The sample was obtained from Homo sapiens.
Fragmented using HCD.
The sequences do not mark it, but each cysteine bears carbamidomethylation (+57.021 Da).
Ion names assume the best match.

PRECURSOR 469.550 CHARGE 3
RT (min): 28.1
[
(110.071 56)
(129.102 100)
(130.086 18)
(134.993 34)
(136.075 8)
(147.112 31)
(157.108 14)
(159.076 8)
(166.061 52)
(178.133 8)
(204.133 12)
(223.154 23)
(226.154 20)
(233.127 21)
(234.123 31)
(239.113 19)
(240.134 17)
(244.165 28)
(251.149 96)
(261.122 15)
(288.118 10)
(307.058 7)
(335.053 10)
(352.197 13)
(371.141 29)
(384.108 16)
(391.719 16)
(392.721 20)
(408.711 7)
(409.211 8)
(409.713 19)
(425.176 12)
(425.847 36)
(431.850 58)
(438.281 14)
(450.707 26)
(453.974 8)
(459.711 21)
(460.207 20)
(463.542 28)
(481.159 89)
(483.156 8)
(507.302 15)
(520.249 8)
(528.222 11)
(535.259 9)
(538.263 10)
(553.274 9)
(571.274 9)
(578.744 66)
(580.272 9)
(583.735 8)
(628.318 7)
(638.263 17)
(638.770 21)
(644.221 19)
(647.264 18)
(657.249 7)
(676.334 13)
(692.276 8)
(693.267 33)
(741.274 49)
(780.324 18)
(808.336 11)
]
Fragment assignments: 110.071 (imm H) | 136.075 (imm Y) | 223.154 (a2) | 251.149 (b2) | 288.118 (internal-TGE) | 352.197 (b3) | 409.211 (b4) | 425.176 (internal-HTGE) | 431.850 (y11^3+) | 463.542 (precursor-H2O^3+) | 481.159 (y4) | 520.249 (b5-H2O) | 528.222 (y9^2+) | 538.263 (b5) | 578.744 (y10^2+) | 638.263 (y11-H2O^2+) | 638.770 (y11-NH3^2+) | 644.221 (y5) | 647.264 (y11^2+) | 741.274 (y6)
First choice: IHTGEKPYSCSQ
Confidence in the match: very likely, 90%
Modifications: only the fixed ones; Calculated mass: 1405.6296 Da; Intensity explained: 42%; Bond coverage: 8 of 11; Organism: Homo sapiens; Measured neutral mass: 1405.628 Da; Order not shown by the fragments: S9-Q12